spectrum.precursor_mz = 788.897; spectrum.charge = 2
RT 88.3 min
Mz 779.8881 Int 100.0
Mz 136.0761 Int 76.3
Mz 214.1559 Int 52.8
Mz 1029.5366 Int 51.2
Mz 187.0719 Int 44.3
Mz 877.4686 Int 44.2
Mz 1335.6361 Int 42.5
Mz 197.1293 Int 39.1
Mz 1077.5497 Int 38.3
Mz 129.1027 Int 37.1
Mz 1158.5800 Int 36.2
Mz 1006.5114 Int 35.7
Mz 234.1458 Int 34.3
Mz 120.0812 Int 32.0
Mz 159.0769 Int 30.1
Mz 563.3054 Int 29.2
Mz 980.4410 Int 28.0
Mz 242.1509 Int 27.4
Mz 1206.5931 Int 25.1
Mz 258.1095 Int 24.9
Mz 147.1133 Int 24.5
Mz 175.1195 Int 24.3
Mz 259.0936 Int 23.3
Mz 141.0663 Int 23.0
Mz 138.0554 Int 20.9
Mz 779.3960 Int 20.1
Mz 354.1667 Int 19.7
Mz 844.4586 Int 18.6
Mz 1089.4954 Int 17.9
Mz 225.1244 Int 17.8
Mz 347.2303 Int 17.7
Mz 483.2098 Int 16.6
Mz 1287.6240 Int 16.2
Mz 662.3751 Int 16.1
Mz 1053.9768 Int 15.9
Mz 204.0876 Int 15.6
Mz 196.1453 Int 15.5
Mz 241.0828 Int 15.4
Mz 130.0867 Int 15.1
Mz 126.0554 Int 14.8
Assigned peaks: {"y1": 147.1133, "y2": 234.1458, "y3": 347.2303, "y5": 563.3054, "y6": 662.3751, "y8": 877.4686, "y9": 1006.5114, "y10": 1077.5497, "y11": 1206.5931, "y12": 1335.6361, "b2": 242.1509, "y1-H2O": 129.1027, "y1-NH3": 130.0867, "b2-NH3": 225.1244, "b3-NH3": 354.1667, "b4-NH3": 483.2098, "a2": 214.1559, "precursor-H2O++": 779.8881, "EE-H2O internal": 241.0828, "EE internal": 259.0936}
Candidate: QLEEAESQVSQ(deam)LSK [0.98]
Matched intensity: 53%
Backbone bonds with an ion: 10 of 13
Neutral mass: 1575.779 Da
Residues the ladder does not order: Q1-L2, S7-Q8, S10-Q11

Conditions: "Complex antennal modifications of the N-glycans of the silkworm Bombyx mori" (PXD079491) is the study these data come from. Sample source (organism): Bombyx mori. The study characterises the N-glycome and N-glycoproteome of the silkworm Bombyx mori larvae and pupae, including virus-susceptible and virus-resistant strains, and finds glucuronylated and phosphorylcholine-modified glycans. The deposited run is a HILIC-enriched tryptic glycopeptide sample used to identify which proteins carry these glycans. Proteolytic enzyme: trypsin. Spectra were recorded on Q Exactive HF using HCD fragmentation.